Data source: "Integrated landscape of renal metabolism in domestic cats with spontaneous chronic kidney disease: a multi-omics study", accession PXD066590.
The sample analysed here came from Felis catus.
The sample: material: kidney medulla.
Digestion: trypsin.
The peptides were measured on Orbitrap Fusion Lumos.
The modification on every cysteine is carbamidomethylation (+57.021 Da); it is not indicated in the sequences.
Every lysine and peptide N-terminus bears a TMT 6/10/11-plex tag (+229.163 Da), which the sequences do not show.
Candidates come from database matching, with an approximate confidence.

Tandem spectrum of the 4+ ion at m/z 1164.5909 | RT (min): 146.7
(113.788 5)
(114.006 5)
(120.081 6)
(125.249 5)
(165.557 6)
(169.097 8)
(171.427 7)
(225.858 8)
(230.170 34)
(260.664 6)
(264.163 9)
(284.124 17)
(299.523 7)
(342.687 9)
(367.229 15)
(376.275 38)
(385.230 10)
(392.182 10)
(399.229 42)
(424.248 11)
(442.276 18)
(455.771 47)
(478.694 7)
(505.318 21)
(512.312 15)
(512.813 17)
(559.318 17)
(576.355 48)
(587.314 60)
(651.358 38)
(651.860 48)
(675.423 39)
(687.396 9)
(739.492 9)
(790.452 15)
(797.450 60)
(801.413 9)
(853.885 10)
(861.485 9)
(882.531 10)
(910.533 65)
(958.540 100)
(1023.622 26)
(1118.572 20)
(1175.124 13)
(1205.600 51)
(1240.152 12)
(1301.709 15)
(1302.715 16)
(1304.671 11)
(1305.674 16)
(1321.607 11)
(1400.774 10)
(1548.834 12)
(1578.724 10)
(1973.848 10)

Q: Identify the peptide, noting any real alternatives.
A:
1) HGYPLIIYDVFPDACKEFQDAGEQVVSCPADVAEK, very strong

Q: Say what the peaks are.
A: 376.275 y1+ | 505.318 y2+ | 576.355 y3+ | 675.423 y4+ | 790.452 y5+ | 861.485 y6+ | 958.540 y7+ | 1118.572 y8+ | 1205.600 y9+ | 1304.671 y10+ | 367.229 b1+ | 424.248 b2+ | 587.314 b3+ | 342.687 b4++ | 797.450 b5+ | 399.229 b5++ | 910.533 b6+ | 455.771 b6++ | 1023.622 b7+ | 512.312 b7++ | 1301.709 b9+ | 651.358 b9++ | 1400.774 b10+ | 559.318 a3+ | 169.097 int(PA) | 284.124 int(PDA) | 392.182 int(IYD) | 801.413 int(PDACK) | 120.081 imm F | 230.170 whole tag | 512.813 b7++ M+1 | 651.860 b9++ M+1 | 1302.715 b9+ M+1 | 1305.674 y10+ M+1

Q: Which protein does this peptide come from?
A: 3-hydroxyisobutyrate dehydrogenase (HIBADH, A0ABI7XB76), residues 61 to 95.

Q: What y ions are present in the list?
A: y1, y2, y3, y4, y5, y6, y7, y8, y9 and y10.

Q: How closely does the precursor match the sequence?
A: The error is +0.3 ppm, given a calculated m/z of 1164.5906.

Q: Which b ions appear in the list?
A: b1, b2, b3, b4, b5, b6, b7, b9 and b10.